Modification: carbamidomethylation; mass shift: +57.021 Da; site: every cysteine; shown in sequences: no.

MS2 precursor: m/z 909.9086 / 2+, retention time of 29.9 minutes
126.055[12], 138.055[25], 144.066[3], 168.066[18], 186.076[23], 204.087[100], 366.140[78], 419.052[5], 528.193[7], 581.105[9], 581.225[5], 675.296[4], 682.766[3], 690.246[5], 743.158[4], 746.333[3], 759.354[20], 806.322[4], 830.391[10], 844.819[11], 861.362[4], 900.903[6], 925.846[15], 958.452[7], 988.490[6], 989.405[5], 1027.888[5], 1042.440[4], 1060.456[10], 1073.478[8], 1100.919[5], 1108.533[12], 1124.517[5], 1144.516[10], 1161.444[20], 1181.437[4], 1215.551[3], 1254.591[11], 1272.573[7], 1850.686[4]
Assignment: ASAESTGAADGAAPEEGEAK
Est. probability: 0.90
Other candidates: none close
Formula: C72H115N21O34 | Precursor error: +6.1 ppm | Explained intensity: 20% | Cleavages seen: 7 of 19 | Source protein: Brain acid soluble protein 1 (Basp1, Q91XV3) | Protein positions: 127-146 | Precursor neutral mass: 1817.803 Da
Assignments: 675.296 b8; 746.333 b9; 759.354 y7; 830.391 y8; 861.362 b10; 900.903 precursor-H2O²⁺; 958.452 y10; 1042.440 b13-H2O; 1060.456 b13; 1073.478 y11; 1144.516 y12; 1215.551 y13; 1272.573 y14

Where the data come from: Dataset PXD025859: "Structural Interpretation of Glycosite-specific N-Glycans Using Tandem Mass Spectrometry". Sample details: organism: Mus musculus; material: brain; treatment: sialidase. The digesting enzyme was trypsin. Spectra from Orbitrap Fusion Lumos, fragmentation method HCD.